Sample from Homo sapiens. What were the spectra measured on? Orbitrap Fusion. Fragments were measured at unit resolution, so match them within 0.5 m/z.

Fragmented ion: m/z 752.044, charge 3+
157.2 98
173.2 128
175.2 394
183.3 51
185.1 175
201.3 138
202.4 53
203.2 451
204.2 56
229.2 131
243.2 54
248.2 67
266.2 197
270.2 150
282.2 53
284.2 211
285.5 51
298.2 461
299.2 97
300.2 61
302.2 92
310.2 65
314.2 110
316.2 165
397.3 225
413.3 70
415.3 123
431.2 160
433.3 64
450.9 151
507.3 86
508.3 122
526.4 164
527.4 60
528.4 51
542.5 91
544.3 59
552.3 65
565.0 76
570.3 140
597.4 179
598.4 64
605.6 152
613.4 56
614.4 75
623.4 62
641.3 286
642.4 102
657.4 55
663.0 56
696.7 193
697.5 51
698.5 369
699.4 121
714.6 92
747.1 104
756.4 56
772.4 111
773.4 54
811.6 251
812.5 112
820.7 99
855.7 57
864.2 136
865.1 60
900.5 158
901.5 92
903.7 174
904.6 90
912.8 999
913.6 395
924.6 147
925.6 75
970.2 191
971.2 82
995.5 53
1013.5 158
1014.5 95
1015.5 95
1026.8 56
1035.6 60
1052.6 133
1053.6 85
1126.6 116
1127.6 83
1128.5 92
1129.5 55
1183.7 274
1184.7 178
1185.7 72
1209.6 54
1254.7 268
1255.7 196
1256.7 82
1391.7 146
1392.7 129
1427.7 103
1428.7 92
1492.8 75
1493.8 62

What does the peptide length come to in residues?
A total of 20 residues.

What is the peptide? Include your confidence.
DSLDPSFTHAMQLLTAEIEK(+8)
Estimated probability: 99%

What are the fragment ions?
175.2 a2, 185.1 b2-H2O, 203.2 b2, 266.2 y2-H2O, 284.2 y2, 298.2 b3-H2O, 316.2 b3, 397.3 y3, 413.3 b4-H2O, 431.2 b4, 508.3 y4-H2O, 526.4 y4, 527.4 y4 iso1, 597.4 y5, 598.4 y5 iso1, 696.7 y12(2+), 698.5 y6, 699.4 y6 iso1, 747.1 y13(2+), 811.6 y7, 812.5 y7 iso1, 820.7 y14(2+) or b15-H2O(2+), 864.2 y15(2+), 903.7 y16-H2O(2+), 912.8 y16(2+), 924.6 y8, 925.6 y8 iso1, 970.2 y17(2+), 1026.8 y18(2+), 1035.6 y9-NH3, 1052.6 y9, 1053.6 y9 iso1, 1183.7 y10, 1184.7 y10 iso1, 1254.7 y11, 1255.7 y11 iso1, 1391.7 y12, 1392.7 y12 iso1, 1492.8 y13, 1493.8 y13 iso1

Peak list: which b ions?
b2, b3 and b4.

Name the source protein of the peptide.
KH domain-containing, RNA-binding, signal transduction-associated protein 1 (KHDRBS1, Q07666), residues 112 to 131.

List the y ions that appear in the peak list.
y2, y3, y4, y5, y6, y7, y8, y9, y10, y11, y12, y13, y15, y16, y17 and y18.